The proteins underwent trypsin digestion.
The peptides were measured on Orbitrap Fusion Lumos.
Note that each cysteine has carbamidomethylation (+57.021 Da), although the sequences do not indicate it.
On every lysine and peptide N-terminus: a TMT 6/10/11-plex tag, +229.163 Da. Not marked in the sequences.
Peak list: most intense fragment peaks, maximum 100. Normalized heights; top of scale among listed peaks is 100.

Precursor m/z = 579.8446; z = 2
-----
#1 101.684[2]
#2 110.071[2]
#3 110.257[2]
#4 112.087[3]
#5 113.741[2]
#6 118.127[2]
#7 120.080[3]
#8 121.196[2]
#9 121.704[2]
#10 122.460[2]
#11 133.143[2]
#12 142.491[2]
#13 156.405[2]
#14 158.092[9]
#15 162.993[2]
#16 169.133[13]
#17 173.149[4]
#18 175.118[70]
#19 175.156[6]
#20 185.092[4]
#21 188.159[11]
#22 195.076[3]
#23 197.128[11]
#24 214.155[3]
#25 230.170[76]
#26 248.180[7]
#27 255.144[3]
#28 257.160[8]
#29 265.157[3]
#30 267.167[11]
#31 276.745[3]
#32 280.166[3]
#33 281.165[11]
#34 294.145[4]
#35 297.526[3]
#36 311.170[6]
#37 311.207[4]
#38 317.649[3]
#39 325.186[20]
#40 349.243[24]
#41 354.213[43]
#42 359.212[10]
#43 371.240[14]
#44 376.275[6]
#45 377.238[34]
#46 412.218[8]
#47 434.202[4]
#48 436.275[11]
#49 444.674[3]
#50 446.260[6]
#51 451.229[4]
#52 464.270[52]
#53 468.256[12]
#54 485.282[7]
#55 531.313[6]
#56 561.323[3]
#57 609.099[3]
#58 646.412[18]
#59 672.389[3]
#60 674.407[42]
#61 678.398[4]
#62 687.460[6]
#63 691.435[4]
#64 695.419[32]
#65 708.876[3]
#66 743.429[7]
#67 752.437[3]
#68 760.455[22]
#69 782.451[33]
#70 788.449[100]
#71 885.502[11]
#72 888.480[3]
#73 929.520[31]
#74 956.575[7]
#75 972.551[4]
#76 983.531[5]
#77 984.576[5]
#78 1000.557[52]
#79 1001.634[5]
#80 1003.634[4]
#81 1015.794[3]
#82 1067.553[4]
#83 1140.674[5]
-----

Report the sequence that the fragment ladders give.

At charge 2+, a precursor m/z of 579.8446 gives a neutral mass of 1157.675 Da.

y series, reading in from the C-terminus, initial value water plus a proton (19.018):
y1 175.118: +156.100 = R
y3 371.240: +196.122 = a gap that fits P + V (order open)
y4 485.282: +114.042 = N
y6 695.419: +210.137 = a gap that fits L/I + P (order open)
y7 782.451: +87.032 = S
Gap between the last y ion and the whole peptide (MH+): 376.23 = F with the terminal +229.16

With a proton (1.007) as the starting point, the b ladder from the N-terminus reads:
b1 377.238: +376.231 = F with the terminal +229.16
b2 464.270: +87.032 = S
b3 561.323: +97.053 = P
b4 674.407: +113.084 = L/I
b5 788.449: +114.042 = N
b6 885.502: +97.053 = P
b7 984.576: +99.074 = V
What remains between the final b ion and the whole peptide (MH+, less water)? 156.10 = R

The matched sequence, FSPLNPVR, has a theoretical mass of 1157.676 Da. The steps do not tell L from I, so the letters chosen there are not shown by the ladders.

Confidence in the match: 0.99
Interpreted peaks: 112.087: immonium R-NH3 | 120.080: immonium F | 158.092: y1-NH3 | 169.133: int(PV-CO) | 175.118: y1 | 185.092: int(SP) | 197.128: int(PV) | 230.170: intact tag | 257.160: y2-NH3 | 311.170: int(NPV) | 325.186: int(PLN) | 349.243: a1 | 354.213: y3-NH3 | 371.240: y3 | 377.238: b1 | 412.218: int(SPLN) | 436.275: a2 | 446.260: b2-H2O | 464.270: b2 | 468.256: y4-NH3 | 485.282: y4 | 561.323: b3 | 646.412: a4 | 674.407: b4 | 678.398: y6-NH3 | 695.419: y6 | 760.455: a5 | 782.451: y7 | 788.449: b5 | 885.502: b6 | 956.575: a7 | 984.576: b7